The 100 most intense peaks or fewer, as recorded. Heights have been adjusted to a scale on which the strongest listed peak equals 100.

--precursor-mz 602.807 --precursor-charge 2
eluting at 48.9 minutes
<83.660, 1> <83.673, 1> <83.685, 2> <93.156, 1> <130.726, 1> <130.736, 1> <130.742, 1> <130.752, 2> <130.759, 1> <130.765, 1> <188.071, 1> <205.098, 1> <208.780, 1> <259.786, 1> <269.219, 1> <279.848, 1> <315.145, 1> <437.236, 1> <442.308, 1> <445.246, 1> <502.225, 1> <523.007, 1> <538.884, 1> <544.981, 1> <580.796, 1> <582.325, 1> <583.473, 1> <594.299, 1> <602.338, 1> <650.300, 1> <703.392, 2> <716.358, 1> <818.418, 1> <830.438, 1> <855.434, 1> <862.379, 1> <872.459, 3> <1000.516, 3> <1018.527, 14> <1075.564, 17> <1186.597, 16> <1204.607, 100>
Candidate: ETRDTLRQW, 0.99
Molecular formula: C51H81N17O17
Calculated mass: 1203.5996 Da
Share of listed intensity explained: 74%
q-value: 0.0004
Protein's organism: Homo sapiens
Order taken from the database: T2-R3, T5-L6
Marked peaks: y1 = 205.10 | y2-18 = 315.15 | b4 = 502.23 | precursor-17^2+ = 594.30 | y5 = 703.39 | b6 = 716.36 | y6 = 818.42 | b7-17 = 855.43 | b7 = 872.46 | b8 = 1000.52 | y8 = 1075.56 | precursor = 1204.61

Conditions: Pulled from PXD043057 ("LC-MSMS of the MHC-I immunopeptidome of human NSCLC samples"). The origin of the sample is Homo sapiens. Recorded for this sample: material: lung tumor tissue; clinical group: non-small cell lung carcinoma; extract: MHC class I immunoprecipitation (W6/32), eluted peptides. Digestion enzyme: none used. Data were collected on orbitrap.